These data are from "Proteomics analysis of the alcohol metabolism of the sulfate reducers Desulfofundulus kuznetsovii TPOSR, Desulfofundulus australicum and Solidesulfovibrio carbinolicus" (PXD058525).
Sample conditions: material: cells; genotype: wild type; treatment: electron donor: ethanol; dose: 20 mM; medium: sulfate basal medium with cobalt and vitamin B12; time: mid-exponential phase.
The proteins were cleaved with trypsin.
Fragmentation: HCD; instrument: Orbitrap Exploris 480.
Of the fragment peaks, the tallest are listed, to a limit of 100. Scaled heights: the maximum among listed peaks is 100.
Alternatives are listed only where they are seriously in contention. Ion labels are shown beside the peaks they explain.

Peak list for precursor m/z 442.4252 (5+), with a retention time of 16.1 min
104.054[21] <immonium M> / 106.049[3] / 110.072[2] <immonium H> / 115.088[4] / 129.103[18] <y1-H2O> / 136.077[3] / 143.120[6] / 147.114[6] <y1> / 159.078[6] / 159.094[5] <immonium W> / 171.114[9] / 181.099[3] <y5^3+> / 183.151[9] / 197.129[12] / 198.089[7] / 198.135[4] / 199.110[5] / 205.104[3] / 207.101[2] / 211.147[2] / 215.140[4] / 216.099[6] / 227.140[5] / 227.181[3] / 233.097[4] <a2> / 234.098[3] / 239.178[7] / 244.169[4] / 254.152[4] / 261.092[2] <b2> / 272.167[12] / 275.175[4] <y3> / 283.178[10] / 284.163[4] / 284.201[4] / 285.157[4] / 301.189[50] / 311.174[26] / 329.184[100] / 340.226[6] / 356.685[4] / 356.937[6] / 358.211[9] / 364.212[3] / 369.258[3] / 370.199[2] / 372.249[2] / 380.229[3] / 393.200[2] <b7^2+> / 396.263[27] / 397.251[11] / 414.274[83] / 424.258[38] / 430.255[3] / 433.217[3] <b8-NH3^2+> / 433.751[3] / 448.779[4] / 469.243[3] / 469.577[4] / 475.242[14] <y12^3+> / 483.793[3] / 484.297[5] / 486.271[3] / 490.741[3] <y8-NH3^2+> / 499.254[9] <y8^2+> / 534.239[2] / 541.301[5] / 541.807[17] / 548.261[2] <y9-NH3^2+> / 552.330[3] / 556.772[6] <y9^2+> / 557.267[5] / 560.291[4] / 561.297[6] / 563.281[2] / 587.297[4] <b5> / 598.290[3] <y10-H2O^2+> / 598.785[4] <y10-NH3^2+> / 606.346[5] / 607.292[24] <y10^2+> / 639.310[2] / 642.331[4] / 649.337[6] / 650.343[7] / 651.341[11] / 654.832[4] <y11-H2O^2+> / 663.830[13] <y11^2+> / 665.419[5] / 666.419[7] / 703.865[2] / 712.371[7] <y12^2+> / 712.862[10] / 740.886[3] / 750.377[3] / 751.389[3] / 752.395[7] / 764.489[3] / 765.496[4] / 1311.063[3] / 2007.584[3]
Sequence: MEKPTPTPLTDWNREHGAK
Probability correct: 99%
Alternative assignments: none in contention
Modifications: none; Calculated monoisotopic mass: 2207.0793 Da; Share of listed intensity explained: 19%; Bonds covered: 10 of 18; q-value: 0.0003; Measured neutral mass: 2207.090 Da